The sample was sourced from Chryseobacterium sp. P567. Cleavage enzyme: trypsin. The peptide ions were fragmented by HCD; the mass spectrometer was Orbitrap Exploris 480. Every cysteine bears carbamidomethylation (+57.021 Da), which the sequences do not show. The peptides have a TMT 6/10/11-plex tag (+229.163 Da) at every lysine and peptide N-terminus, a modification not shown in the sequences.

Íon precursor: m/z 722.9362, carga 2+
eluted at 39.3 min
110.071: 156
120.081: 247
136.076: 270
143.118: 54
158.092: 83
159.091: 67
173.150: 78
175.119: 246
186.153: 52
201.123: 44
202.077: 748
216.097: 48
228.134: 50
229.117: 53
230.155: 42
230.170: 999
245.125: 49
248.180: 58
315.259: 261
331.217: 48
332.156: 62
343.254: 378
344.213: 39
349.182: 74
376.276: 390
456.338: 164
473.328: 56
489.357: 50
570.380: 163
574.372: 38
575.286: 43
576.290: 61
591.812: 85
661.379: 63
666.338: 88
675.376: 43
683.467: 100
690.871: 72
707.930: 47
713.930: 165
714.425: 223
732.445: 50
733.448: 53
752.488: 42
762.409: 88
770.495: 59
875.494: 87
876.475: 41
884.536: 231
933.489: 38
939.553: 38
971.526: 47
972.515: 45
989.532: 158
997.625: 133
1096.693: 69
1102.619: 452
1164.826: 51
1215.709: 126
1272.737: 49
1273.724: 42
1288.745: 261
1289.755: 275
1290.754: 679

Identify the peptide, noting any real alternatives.
ILNLSNIVSSR 99%

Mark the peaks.
230.17,cleaved tag
1102.62,y10+
343.25,b1+
315.26,a1+
175.12,y1+
884.54,b6+
714.43,precursor-NH3++
713.93,precursor-H2O++
456.34,b2+
570.38,b3+
989.53,y9+
997.63,b7+
683.47,b4+
762.41,y7+
875.49,y8+
158.09,y1-NH3+
349.18,y3+
1096.69,b8+
332.16,y3-NH3+
770.50,b5+
245.13,y2-NH3+
971.53,y9-H2O+
972.52,y9-NH3+
675.38,y6+
752.49,b5-H2O+

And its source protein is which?
AAA family ATPase (EG352_05840, A0A5R9PTQ7, Chryseobacterium indologenes), residues 80 to 90; it is shared, with other genes numbering 5.

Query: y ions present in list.
y1, y3, y6, y7, y8, y9 and y10.